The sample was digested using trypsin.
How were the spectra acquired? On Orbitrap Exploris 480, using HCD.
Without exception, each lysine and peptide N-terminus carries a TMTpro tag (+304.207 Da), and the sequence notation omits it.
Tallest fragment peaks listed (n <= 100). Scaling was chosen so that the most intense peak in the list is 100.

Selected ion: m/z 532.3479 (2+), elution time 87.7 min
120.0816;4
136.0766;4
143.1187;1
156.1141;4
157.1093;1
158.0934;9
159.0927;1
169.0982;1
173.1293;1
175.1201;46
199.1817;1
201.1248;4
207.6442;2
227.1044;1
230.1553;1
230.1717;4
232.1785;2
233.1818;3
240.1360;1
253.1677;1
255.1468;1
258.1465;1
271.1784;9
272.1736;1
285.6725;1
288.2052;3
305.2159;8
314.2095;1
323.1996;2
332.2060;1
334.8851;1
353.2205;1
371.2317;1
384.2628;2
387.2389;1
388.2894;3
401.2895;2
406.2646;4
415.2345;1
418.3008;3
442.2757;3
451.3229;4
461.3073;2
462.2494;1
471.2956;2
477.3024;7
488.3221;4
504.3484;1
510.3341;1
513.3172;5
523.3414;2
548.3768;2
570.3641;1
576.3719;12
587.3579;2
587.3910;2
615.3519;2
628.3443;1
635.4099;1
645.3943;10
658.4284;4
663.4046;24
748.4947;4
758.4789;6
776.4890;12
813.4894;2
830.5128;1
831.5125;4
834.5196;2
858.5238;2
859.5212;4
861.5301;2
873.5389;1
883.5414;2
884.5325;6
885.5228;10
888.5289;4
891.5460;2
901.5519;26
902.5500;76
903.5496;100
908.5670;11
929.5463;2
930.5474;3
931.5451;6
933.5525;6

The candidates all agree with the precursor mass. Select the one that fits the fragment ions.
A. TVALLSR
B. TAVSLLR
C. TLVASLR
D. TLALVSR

It is B, TAVSLLR. Matched fragment ions of the b and y series: 5 for A, 11 for B, 5 for C and 3 for D.

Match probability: 99%
Ions assigned:
157.1093	y1-H2O
158.0934	y1-NH3
175.1201	y1
240.1360	internal-AVS-H2O
258.1465	internal-AVS
271.1784	y2-NH3
288.2052	y2
305.2159	tag ion
314.2095	internal-SLL
371.2317	internal-AVSL
384.2628	y3-NH3
401.2895	y3
406.2646	b1
471.2956	y4-NH3
477.3024	b2
488.3221	y4
523.3414	precursor-H2O 2+
548.3768	a3
570.3641	y5-NH3
576.3719	b3
587.3910	y5
635.4099	a4
645.3943	b4-H2O
658.4284	y6
663.4046	b4
748.4947	a5
758.4789	b5-H2O
776.4890	b5